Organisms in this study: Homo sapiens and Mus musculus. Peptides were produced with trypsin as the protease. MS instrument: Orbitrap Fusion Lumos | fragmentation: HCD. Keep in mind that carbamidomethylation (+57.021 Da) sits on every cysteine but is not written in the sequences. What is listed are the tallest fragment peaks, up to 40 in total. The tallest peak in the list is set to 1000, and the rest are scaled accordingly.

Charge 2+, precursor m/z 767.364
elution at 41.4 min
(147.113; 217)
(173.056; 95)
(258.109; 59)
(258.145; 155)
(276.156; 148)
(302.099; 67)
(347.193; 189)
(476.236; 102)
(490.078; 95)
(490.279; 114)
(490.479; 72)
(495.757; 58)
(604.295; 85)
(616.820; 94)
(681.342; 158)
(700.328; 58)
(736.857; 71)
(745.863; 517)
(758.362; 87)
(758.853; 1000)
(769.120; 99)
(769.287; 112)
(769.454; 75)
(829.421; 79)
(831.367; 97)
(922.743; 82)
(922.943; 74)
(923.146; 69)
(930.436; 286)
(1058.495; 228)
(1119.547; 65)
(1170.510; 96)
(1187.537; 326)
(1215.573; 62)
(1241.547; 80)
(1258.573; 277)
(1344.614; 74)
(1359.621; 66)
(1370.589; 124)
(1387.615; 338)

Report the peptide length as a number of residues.
12 amino acid residues.

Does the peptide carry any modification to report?
Yes, the peptide is modified: carbamylation on the N-terminus.

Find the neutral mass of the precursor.
It comes to 1532.713 Da, via (m/z − 1.00728) × 2.

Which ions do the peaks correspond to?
[(147.113, "y1 +K"), (276.156, "y2 +E"), (347.193, "y3 +A"), (476.236, "y4 +E"), (604.295, "y5 +Q"), (495.757, "y8++ +RMV"), (1119.547, "y9 +E"), (616.820, "y10++ +I"), (681.342, "y11++ +E"), (173.056, "b1 +(+43.01)-E"), (302.099, "b2 +E"), (700.328, "b5 +IER"), (831.367, "b6 +M"), (930.436, "b7 +V"), (1058.495, "b8 +Q"), (1187.537, "b9 +E"), (1258.573, "b10 +A"), (1387.615, "b11 +E"), (258.145, "y2-H2O"), (1170.510, "b9-NH3"), (1241.547, "b10-NH3"), (1370.589, "b11-NH3"), (1359.621, "a11"), (758.362, "precursor-H2O++"), (758.853, "precursor-NH3++"), (258.109, "internal QE")]

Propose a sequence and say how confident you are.
(+43.01)-EEIERMVQEAEK
Certainty: strong

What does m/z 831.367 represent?
The ion b6 gives the peak at m/z 831.367; it corresponds to the first 6 residues (EEIERM), charge 1+.

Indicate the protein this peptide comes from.
Heat shock 70 kDa protein 1A (HSPA1A, P0DMV8, Homo sapiens), residues 513 to 524.

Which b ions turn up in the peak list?
b1, b2, b5, b6, b7, b8, b9, b10 and b11.